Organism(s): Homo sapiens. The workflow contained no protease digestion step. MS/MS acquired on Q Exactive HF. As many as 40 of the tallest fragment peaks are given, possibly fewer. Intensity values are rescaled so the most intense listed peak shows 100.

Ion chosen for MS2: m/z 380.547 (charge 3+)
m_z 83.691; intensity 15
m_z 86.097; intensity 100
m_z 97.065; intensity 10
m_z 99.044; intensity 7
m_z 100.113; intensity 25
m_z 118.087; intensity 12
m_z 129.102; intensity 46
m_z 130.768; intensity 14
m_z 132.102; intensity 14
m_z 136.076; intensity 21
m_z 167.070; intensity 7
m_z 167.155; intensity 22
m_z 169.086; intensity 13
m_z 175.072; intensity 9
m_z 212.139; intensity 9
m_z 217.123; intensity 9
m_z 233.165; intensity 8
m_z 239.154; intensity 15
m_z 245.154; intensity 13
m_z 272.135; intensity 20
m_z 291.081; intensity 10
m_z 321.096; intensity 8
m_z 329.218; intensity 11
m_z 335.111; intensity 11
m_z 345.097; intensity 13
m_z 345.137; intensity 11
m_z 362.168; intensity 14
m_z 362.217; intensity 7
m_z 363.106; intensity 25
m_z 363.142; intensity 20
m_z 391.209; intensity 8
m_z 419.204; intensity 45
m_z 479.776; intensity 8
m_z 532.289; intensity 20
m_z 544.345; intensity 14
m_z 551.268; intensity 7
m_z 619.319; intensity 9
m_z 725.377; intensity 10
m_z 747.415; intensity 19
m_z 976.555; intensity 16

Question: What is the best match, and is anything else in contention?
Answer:
1. DRFLSKM[+15.9949]KV | firm, 99%

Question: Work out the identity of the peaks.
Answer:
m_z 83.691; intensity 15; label n/a
m_z 86.097; intensity 100; label immonium L/I
m_z 97.065; intensity 10; label n/a
m_z 99.044; intensity 7; label n/a
m_z 100.113; intensity 25; label n/a
m_z 118.087; intensity 12; label y1
m_z 129.102; intensity 46; label n/a
m_z 130.768; intensity 14; label n/a
m_z 132.102; intensity 14; label n/a
m_z 136.076; intensity 21; label n/a
m_z 167.070; intensity 7; label n/a
m_z 167.155; intensity 22; label n/a
m_z 169.086; intensity 13; label n/a
m_z 175.072; intensity 9; label n/a
m_z 212.139; intensity 9; label n/a
m_z 217.123; intensity 9; label n/a
m_z 233.165; intensity 8; label n/a
m_z 239.154; intensity 15; label n/a
m_z 245.154; intensity 13; label n/a
m_z 272.135; intensity 20; label b2
m_z 291.081; intensity 10; label n/a
m_z 321.096; intensity 8; label n/a
m_z 329.218; intensity 11; label y3-CH4SO
m_z 335.111; intensity 11; label n/a
m_z 345.097; intensity 13; label n/a
m_z 345.137; intensity 11; label n/a
m_z 362.168; intensity 14; label n/a
m_z 362.217; intensity 7; label n/a
m_z 363.106; intensity 25; label n/a
m_z 363.142; intensity 20; label n/a
m_z 391.209; intensity 8; label a3
m_z 419.204; intensity 45; label b3
m_z 479.776; intensity 8; label n/a
m_z 532.289; intensity 20; label b4
m_z 544.345; intensity 14; label y5-CH4SO
m_z 551.268; intensity 7; label n/a
m_z 619.319; intensity 9; label b5
m_z 725.377; intensity 10; label n/a
m_z 747.415; intensity 19; label b6
m_z 976.555; intensity 16; label n/a

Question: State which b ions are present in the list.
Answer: b2, b3, b4, b5 and b6.

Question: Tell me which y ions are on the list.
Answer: y1.